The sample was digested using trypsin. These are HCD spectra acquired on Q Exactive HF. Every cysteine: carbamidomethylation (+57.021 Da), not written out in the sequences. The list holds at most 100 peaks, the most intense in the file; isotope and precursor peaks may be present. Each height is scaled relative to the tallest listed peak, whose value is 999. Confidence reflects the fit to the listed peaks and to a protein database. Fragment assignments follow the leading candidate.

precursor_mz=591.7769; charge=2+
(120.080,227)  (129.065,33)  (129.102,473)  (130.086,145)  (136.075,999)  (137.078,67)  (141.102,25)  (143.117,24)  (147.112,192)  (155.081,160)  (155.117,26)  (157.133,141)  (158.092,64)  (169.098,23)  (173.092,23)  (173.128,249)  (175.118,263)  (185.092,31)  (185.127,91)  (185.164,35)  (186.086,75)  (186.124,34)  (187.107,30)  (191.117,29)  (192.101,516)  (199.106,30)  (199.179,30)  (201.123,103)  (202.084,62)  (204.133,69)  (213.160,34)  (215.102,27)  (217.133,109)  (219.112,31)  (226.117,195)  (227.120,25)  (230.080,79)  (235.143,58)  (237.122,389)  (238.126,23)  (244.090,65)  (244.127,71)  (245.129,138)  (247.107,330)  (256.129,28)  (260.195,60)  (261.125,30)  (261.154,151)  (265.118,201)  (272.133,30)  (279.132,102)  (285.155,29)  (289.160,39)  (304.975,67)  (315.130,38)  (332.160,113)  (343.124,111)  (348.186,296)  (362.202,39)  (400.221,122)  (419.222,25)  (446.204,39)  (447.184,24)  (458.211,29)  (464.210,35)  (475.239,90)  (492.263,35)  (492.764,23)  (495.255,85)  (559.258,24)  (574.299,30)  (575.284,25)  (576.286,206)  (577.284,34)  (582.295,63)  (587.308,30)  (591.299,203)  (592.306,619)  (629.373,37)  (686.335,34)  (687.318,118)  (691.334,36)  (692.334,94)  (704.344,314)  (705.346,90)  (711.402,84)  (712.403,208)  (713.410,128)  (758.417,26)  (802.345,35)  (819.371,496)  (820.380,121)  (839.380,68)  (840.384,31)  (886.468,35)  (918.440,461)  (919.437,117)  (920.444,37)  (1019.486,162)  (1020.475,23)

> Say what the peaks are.
175.118 [y1 +R] | 289.160 [y2 +N] | 475.239 [y3 +W] | 576.286 [y4 +T] | 704.344 [y5 +Q] | 819.371 [y6 +D] | 918.440 [y7 +V] | 1019.486 [y8 +T] | 265.118 [b2 +YT] | 158.092 [y1-NH3] | 272.133 [y2-NH3] | 458.211 [y3-NH3] | 559.258 [y4-NH3] | 686.335 [y5-H2O] | 687.318 [y5-NH3] | 802.345 [y6-NH3] | 247.107 [b2-H2O] | 237.122 [a2] | 173.128 [TV-CO internal] | 187.107 [VD-CO internal] | 201.123 [TV internal] | 215.102 [VD internal] | 244.090 [DQ internal] | 136.075 [Y immonium] | 137.078 [Y immonium M+1] | 238.126 [a2 M+1] | 577.284 [y4 M+1] | 705.346 [y5 M+1] | 820.380 [y6 M+1] | 919.437 [y7 M+1] | 920.444 [y7 M+2]

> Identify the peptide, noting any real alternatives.
YTVDQTWNR [99%]

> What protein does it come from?
Tudor domain-containing protein 1 (Tdrd1, Q99MV1), residues 318 to 326.

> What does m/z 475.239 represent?
The ion y3 gives the peak at m/z 475.239; it corresponds to the last 3 residues (WNR), charge 1+.

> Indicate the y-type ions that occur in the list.
y1, y2, y3, y4, y5, y6, y7 and y8.